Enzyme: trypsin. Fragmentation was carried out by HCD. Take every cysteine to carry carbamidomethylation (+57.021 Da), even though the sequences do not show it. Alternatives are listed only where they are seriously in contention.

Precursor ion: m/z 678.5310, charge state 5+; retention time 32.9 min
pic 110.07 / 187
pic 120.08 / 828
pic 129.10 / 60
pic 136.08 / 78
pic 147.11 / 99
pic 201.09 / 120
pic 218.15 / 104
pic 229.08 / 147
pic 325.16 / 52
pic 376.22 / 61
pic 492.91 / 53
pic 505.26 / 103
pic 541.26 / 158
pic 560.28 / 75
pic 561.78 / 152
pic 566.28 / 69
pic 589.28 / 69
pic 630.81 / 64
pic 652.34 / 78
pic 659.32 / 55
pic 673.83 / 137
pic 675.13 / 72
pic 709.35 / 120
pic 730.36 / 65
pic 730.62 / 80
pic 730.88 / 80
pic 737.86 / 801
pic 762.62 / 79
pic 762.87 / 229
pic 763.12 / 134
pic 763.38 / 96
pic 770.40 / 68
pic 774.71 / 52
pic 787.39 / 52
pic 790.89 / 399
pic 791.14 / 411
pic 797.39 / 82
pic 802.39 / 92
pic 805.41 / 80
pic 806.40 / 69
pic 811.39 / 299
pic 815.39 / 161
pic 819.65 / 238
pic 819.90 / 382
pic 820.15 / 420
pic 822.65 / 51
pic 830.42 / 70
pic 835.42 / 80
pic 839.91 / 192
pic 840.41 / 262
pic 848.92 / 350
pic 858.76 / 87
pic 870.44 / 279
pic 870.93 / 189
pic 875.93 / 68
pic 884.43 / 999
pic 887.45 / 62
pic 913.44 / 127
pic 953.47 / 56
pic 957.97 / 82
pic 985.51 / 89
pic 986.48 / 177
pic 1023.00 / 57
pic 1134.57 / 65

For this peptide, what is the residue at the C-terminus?
Lysine, i.e. K.

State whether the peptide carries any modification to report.
Yes. What should be reported: acetylation on the N-terminus.

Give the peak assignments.
imm(H) (110.07), imm(F) (120.08), y1-H2O+ (129.10), imm(Y) (136.08), y1+ (147.11), a2+ (201.09), y2+ (218.15), b2+ (229.08), y4+ (376.22), y5+ (505.26), y15+++ (541.26), y10++ (561.78), b15+++ (566.28), y6+ (652.34), y12++ (673.83), prec-NH3^5 (675.13), y13++ (709.35), y14++ (737.86), y7-H2O+ (797.39), y15-H2O++ (802.39), b14++ (805.41), y15++ (811.39), y7+ (815.39), b15-H2O++ (839.91), b15-NH3++ (840.41), b15++ (848.92), b24+++ (858.76), b16-NH3++ (875.93), b16++ (884.43), b17++ (957.97), y9+ (985.51), b18++ (986.48)

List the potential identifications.
[Acetyl]-ADLESQRQVPRSEASAFGASHHVAYFEASAK
Confidence: very strong
Runners-up: none

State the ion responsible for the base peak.
The ion observed at m/z 884.43 is b16++. It represents the first 16 residues (ADLESQRQVPRSEASA), charge 2+.

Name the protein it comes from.
Ras-related protein R-Ras (RRAS, P10301), residues 144 to 174.